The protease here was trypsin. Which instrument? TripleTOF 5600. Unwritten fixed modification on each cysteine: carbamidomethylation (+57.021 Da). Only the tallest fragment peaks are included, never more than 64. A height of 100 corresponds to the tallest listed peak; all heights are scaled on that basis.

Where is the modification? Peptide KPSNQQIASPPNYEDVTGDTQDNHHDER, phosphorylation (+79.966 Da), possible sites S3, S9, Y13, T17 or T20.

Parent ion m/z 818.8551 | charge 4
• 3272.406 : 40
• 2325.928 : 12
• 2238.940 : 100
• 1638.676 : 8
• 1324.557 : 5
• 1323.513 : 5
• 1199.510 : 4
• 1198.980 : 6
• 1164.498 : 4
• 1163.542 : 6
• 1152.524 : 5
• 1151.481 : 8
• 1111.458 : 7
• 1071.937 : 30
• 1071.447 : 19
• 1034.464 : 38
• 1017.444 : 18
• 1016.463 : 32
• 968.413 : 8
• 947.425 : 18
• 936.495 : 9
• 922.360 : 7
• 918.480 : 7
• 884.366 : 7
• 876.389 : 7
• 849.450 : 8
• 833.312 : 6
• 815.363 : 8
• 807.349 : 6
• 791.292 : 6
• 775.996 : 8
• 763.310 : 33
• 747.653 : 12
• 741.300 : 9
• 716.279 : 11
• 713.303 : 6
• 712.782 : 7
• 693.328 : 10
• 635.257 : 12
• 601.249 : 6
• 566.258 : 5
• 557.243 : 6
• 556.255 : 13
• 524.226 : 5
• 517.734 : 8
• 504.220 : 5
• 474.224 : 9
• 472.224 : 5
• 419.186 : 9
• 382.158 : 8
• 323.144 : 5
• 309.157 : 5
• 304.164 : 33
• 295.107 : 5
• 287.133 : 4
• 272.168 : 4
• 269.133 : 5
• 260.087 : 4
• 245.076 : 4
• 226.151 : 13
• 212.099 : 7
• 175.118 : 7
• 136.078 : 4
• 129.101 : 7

Localization to S3 is in line with b6 at 763.310, b8 at 947.425 and y20 at 2325.928; localization to S9 is not. Ion(s) b6 at 763.310, b9 at 1034.464 and y19 at 2238.940: match for S3, no match for Y13. Supporting ion data: b6 at 763.310, b9 at 1034.464 and y19 at 2238.940. Fit: S3, not T17. Site: S3. Peptide: KPS(+79.97)NQQIASPPNYEDVTGDTQDNHHDER.

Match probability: 0.99
Peaks accounted for: immonium Y = 136.08, y1 = 175.12, b2 = 226.15, int(ED) = 245.08, y2-NH3 = 287.13, y2 = 304.16, b6^2+ = 382.16, y3 = 419.19, b8^2+ = 474.22, b9^2+ = 517.73, y4 = 556.26, b10^2+ = 566.26, b5 = 635.26, y12^2+ = 712.78, b6 = 763.31, y20^3+ = 776.00, y6 = 807.35, b8-H3PO4 = 849.45, b7 = 876.39, y15^2+ = 884.37, y7 = 922.36, b9-H3PO4 = 936.50, b8 = 947.43, b9-H2O = 1016.46, b9-NH3 = 1017.44, b9 = 1034.46, y18^2+ = 1071.45, y19-NH3^2+ = 1111.46, y9 = 1151.48, y21^2+ = 1198.98, y11 = 1323.51, y14 = 1638.68, y19 = 2238.94, y20 = 2325.93